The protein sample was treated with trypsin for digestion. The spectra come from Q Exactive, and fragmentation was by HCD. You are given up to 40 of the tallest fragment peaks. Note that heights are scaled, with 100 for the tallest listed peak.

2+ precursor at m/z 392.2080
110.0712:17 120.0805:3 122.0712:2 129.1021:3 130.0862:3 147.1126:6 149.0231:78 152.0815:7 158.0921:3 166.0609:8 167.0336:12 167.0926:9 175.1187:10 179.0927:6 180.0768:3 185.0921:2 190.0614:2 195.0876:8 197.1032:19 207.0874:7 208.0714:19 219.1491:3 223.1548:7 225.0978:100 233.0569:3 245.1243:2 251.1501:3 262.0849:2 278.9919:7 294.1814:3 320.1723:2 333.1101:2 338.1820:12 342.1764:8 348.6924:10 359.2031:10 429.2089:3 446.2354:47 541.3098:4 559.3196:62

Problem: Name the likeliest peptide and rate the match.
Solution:
1. SHISPSR | high

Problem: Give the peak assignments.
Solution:
ion	m/z
imm. H	110.0712
y(1)-NH3	158.0921
y(1)	175.1187
int(SP)	185.0921
a(2)	197.1032
b(2)-H2O	207.0874
int(HI-CO)	223.1548
b(2)	225.0978
y(2)-NH3	245.1243
int(HI)	251.1501
b(3)-H2O	320.1723
b(3)	338.1820
y(3)-NH3	342.1764
y(6)++	348.6924
y(3)	359.2031
y(4)-NH3	429.2089
y(4)	446.2354
y(5)-H2O	541.3098
y(5)	559.3196

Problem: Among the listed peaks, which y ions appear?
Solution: y1, y3, y4, y5 and y6.

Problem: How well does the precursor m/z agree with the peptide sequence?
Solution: Calculated m/z 392.2090 implies an error of -2.6 ppm.

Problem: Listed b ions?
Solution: b2 and b3.

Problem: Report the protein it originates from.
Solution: Filaggrin-2 (FLG2, Q5D862), residues 211 to 217.